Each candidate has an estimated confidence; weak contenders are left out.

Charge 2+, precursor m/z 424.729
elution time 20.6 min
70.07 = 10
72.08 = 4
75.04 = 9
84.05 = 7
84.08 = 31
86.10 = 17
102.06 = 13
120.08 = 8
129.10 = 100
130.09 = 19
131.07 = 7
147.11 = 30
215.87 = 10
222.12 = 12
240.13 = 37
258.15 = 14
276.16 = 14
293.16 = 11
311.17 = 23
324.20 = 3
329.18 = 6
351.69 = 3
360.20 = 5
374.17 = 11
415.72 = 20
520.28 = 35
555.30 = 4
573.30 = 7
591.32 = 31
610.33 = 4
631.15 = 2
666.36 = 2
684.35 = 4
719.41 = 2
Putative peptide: EKAPFEK
Certainty: 0.99
Also possible: none in contention
PTMs: none
Theoretical neutral mass: 847.4440 Da
Matched intensity: 83%
Backbone bonds with an ion: 5 of 6
Protein: High mobility group protein B1 (PF3D7_1202900, Q8I616)
Position in protein: 68-74
Organism: Plasmodium falciparum
Precursor neutral mass: 847.443 Da
Annotation:
129.10  y1-H2O
240.13  b2-H2O
520.28  y4
84.08  imm(K-NH3)
591.32  y5
147.11  y1
311.17  b3-H2O
415.72  precursor-H2O^2+
130.09  y1-NH3
276.16  y2
258.15  b2
102.06  a1
374.17  int(PFE)
70.07  imm(P)
120.08  imm(F)
84.05  imm(E-H2O)
573.30  b5
329.18  b3
360.20  y6^2+
555.30  b5-H2O
351.69  y6-NH3^2+
719.41  y6

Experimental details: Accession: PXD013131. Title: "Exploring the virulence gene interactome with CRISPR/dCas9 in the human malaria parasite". Taxon: Plasmodium falciparum 3D7. Experimental condition: strain: 3D7. Enzymatic digestion was performed using trypsin. Instrument: Q Exactive HF-X, HCD.